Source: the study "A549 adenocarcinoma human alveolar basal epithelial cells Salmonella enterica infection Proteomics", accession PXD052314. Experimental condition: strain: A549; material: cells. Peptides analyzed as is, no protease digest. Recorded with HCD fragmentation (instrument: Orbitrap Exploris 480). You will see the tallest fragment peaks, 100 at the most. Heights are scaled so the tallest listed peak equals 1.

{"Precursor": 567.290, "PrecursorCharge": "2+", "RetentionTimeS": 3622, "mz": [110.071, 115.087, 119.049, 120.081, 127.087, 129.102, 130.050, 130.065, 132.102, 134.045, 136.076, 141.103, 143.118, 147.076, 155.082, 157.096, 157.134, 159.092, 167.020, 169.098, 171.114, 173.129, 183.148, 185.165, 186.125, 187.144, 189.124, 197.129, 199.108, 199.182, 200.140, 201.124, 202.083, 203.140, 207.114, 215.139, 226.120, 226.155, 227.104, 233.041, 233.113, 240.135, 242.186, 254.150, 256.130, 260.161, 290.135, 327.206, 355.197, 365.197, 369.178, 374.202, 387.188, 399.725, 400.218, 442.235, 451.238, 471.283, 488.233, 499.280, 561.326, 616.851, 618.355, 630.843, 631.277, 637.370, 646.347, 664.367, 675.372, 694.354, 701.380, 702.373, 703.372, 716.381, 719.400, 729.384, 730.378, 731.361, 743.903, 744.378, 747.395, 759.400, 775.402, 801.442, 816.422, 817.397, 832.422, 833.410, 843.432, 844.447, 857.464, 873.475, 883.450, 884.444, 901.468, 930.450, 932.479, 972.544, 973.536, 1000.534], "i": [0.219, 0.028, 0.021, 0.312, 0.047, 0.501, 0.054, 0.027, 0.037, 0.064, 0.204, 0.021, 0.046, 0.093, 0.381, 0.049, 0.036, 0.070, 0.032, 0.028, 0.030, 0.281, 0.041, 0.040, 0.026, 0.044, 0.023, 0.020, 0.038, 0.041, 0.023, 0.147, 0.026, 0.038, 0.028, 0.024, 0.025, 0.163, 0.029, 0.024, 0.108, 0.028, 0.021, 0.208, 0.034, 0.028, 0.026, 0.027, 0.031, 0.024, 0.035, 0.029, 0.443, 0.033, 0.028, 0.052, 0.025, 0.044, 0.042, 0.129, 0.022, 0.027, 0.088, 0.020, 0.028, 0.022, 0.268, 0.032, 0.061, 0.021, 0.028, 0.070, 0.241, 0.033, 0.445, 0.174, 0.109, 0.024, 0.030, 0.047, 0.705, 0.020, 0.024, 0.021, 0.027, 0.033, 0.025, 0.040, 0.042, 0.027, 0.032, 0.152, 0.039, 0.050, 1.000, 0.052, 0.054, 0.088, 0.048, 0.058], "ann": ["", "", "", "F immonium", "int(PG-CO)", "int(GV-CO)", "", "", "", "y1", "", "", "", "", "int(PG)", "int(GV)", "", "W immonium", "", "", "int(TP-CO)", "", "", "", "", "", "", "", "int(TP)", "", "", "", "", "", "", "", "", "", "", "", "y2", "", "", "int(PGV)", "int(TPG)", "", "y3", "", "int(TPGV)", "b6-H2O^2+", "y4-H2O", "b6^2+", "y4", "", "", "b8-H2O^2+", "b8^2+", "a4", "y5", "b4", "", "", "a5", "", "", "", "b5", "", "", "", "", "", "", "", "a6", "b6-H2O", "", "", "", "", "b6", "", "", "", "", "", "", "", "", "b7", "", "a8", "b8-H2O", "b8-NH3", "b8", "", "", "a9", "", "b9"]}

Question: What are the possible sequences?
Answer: RGWVFTPGVD (near certain)

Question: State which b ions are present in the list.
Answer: b4, b5, b6, b7, b8 and b9.

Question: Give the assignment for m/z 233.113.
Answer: The annotation at m/z 233.113 is y2, which stands for the last 2 residues (VD), charge 1+.

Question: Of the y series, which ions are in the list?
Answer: y1, y2, y3, y4 and y5.